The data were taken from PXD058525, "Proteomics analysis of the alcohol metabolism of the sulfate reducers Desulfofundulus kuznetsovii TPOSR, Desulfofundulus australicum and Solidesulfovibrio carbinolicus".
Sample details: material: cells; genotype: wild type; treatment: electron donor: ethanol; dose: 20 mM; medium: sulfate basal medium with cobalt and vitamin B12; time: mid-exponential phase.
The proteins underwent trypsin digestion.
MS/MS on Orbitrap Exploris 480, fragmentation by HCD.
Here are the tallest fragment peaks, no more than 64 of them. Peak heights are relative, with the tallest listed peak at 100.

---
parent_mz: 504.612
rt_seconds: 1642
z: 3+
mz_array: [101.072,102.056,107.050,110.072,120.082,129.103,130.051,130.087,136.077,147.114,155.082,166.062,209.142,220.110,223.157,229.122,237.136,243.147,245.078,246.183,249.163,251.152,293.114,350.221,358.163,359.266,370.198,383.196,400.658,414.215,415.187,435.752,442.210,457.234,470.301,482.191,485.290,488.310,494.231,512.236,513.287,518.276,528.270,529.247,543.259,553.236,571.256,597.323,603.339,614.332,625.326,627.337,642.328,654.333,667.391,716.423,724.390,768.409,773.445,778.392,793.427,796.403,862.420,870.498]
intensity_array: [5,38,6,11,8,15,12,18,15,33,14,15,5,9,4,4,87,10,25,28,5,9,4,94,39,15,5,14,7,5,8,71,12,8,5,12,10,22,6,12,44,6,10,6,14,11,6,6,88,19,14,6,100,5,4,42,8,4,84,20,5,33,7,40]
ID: VHIYEPGLDELVK [99%]
Formula: C70H110N16O21
Theoretical neutral mass: 1510.8031 Da
Intensity explained: 86%
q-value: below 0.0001
Protein: UDP-glucose 6-dehydrogenase (C3Y92_12650, A0A4P6I2H5)
Residues whose order the peaks leave open: V1-H2
Marked peaks: 102.056 [E immonium]; 110.072 [H immonium]; 129.103 [y1-H2O]; 130.087 [y1-NH3]; 136.077 [Y immonium]; 147.114 [y1]; 155.082 [PG internal]; 209.142 [a2]; 223.157 [HI-CO internal]; 229.122 [LD internal]; 237.136 [b2]; 245.078 [DE internal]; 246.183 [y2]; 251.152 [HI internal]; 293.114 [YE internal]; 350.221 [b3]; 358.163 [LDE internal]; 359.266 [y3]; 370.198 [b6 2+]; 383.196 [PGLD internal]; 414.215 [HIY internal]; 415.187 [GLDE internal]; 435.752 [y8 2+]; 457.234 [DELV internal]; 470.301 [y4-H2O]; 485.290 [a4]; 488.310 [y4]; 512.236 [PGLDE internal]; 513.287 [b4]; 543.259 [HIYE internal]; 603.339 [y5]; 614.332 [a5]; 625.326 [PGLDEL internal]; 642.328 [b5]; 716.423 [y6]; 768.409 [a7]; 773.445 [y7]; 778.392 [b7-H2O]; 796.403 [b7]; 870.498 [y8]